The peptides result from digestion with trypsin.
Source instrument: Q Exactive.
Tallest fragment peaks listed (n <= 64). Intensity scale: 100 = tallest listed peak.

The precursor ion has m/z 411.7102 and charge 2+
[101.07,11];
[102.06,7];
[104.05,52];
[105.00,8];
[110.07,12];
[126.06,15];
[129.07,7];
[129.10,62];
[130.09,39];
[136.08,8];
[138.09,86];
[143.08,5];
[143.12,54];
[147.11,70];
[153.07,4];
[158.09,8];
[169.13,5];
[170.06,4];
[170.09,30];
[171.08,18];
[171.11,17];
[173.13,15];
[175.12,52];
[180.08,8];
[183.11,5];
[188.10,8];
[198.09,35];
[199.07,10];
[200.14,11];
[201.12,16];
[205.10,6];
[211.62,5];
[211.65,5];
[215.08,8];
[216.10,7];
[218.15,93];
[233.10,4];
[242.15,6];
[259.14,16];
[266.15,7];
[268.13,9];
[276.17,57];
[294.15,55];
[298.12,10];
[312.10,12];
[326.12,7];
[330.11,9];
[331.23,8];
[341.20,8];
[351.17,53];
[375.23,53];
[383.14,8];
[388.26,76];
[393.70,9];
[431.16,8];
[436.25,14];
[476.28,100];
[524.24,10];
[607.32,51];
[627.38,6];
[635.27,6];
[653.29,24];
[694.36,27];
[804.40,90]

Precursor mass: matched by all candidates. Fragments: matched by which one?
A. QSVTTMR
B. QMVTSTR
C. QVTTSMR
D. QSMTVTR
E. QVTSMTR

QSMTVTR, listed as D. A count of matched b and y ions gives 4 for A, 3 for B, 2 for C, 7 for D and 3 for E.

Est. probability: 99%
Identified fragments:
175.12 → y(1)
276.17 → y(2)
375.23 → y(3)
476.28 → y(4)
607.32 → y(5)
694.36 → y(6)
216.10 → b(2)
158.09 → y(1)-NH3
259.14 → y(2)-NH3
198.09 → b(2)-H2O
199.07 → b(2)-NH3
330.11 → b(3)-NH3
431.16 → b(4)-NH3
101.07 → a(1)
188.10 → a(2)
104.05 → M immonium